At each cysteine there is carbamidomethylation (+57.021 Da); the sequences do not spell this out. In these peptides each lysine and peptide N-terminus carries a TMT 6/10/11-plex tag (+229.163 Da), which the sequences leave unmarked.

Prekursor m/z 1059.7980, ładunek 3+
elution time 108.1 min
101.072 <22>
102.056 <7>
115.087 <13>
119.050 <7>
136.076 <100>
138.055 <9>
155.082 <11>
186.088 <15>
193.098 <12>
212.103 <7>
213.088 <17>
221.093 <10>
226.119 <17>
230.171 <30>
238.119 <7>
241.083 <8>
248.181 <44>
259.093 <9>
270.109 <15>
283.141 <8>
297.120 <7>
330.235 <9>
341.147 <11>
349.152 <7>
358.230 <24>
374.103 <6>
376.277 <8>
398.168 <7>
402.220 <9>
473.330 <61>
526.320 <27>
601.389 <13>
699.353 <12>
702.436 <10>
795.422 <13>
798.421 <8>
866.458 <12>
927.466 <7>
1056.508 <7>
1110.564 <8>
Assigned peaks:
y1 +K 376.277
y2 +P 473.330
y4 +GA 601.389
y5 +T 702.436
b2 +GD 402.220
b5-H3PO4 699.353
b6-H3PO4 798.421
b7-H3PO4 927.466
b8-H3PO4 1056.508
int(GAP) 226.119
immonium E 102.056
intact tag 230.171
Putative IDs: {"GDLS[Phospho]DVEEEEEEEM[Oxidation]DVDEATGAPK": "90%"}
Mods: phosphorylation on S4 and oxidation on M14
Precursor error: +6.3 ppm
Explained intensity: 30%
Bonds covered: 5 of 23
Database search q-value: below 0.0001
Precursor neutral mass: 3176.372 Da
Order not fixed by the main ion series: G1-D2, L3-A19, G21-A22

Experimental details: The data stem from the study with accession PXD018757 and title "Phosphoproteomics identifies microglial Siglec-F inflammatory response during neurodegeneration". Biological source: Mus musculus. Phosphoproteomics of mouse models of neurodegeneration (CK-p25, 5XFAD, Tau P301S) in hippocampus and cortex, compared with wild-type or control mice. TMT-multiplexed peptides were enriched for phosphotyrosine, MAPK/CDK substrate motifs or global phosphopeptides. The sample: method: TMT labelled, phosphopeptide enrichment, LC-MS/MS. The proteins had been digested by trypsin. Acquired with HCD fragmentation.